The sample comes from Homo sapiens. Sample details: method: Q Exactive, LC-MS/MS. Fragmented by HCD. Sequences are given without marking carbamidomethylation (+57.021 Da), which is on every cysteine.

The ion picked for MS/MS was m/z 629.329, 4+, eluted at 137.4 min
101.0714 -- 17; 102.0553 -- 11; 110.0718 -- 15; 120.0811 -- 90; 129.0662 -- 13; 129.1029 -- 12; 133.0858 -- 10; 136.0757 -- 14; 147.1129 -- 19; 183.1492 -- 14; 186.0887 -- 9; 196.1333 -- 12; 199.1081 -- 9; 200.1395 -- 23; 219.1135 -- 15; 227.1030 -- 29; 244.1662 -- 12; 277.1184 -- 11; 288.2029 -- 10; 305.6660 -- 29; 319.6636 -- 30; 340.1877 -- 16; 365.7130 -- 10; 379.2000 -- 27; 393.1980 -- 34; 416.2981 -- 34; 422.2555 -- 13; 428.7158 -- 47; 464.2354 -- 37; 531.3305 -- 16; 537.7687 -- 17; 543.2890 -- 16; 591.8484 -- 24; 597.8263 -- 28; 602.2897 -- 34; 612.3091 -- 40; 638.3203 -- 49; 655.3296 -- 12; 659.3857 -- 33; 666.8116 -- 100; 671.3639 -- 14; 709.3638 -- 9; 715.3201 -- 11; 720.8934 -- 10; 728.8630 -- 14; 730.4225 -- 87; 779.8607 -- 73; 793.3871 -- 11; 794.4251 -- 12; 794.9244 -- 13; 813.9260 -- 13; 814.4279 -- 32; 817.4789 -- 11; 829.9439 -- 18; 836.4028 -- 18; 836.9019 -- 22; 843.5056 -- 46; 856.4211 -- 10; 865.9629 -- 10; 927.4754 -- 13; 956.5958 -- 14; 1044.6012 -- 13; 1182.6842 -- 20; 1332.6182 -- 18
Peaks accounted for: y1 147.11, y3 416.30, y4 531.33, y5 659.39, y6 730.42, y6++ 365.71, y7 843.51, y7++ 422.26, y8 956.60, y10 1182.68, y10++ 591.85, y12++ 720.89, y13++ 794.43, y14++ 829.94, b6 638.32, b6++ 319.66, b7++ 393.20, b8 856.42, b8++ 428.72, b9++ 464.24, b10++ 537.77, b11++ 602.29, b12 1332.62, b12++ 666.81, b14++ 779.86, b15++ 836.40, y1-H2O 129.10, y3-NH3++ 200.14, internal EP-CO 199.11, internal FA 219.11, internal EP 227.10, internal FE 277.12, internal PEL 340.19, imm Q 101.07, imm E 102.06, imm H 110.07, imm F 120.08, y13++ 13C 794.92, b15++ 13C 836.90
Likeliest peptide: MVRGGHFAAFEEPELLAQDIRK (99%)
Molecular formula: C112H176N32O32S | Theoretical neutral mass: 2513.2849 Da | Bond coverage: 14 of 21 | Protein match: Epoxide hydrolase 1 (EPHX1, P07099) | Protein positions: 426-447 | Protein's organism: Homo sapiens | Neutral mass: 2513.287 Da | Order not fixed by the main ion series: M1-H6, P13-E14, I20-R21